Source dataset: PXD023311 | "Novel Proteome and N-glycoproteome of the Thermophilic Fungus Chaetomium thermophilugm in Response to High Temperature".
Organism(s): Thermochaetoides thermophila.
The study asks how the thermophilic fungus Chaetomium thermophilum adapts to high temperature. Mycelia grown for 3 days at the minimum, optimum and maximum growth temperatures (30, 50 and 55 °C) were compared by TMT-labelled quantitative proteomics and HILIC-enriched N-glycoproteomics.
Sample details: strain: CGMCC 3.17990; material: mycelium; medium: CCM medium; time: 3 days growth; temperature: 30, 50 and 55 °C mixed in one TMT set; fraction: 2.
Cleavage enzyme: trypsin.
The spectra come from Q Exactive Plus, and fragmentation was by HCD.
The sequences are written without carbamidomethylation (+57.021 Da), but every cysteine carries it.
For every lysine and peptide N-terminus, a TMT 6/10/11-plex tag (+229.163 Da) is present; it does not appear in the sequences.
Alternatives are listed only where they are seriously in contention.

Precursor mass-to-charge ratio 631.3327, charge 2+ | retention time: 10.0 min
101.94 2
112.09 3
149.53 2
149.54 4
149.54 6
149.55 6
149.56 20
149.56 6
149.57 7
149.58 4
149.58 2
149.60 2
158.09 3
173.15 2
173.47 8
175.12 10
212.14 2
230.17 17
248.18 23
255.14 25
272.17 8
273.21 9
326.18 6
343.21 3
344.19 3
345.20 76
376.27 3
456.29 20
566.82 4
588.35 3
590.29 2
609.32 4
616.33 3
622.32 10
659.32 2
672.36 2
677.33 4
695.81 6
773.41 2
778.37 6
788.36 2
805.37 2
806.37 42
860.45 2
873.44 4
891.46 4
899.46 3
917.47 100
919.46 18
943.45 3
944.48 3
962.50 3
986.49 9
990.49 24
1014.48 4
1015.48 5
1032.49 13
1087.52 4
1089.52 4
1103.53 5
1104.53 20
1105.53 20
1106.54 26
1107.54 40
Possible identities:
1. N(deam)GSTSEIAPR (prob. 99%)
Calculated monoisotopic mass: 1260.6513 Da; Backbone bonds with an ion: 9 of 9; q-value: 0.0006; Taxon: Chaetomium thermophilum; Residues whose order the peaks leave open: none
Marked peaks: 917.47 = y9, 345.20 = b1, 806.37 = b6, 255.14 = y2-NH3, 990.49 = b8, 456.29 = y4, 919.46 = b7, 230.17 = cleaved tag, 622.32 = prec-H2O++, 175.12 = y1, 272.17 = y2, 326.18 = y3-NH3, 778.37 = a6, 677.33 = b5, 891.46 = a7, 158.09 = y1-NH3, 343.21 = y3, 962.50 = a8, 112.09 = imm. R-NH3, 899.46 = y9-H2O, 860.45 = y8, 788.36 = b6-H2O, 659.32 = b5-H2O, 590.29 = b4, 672.36 = y6, 773.41 = y7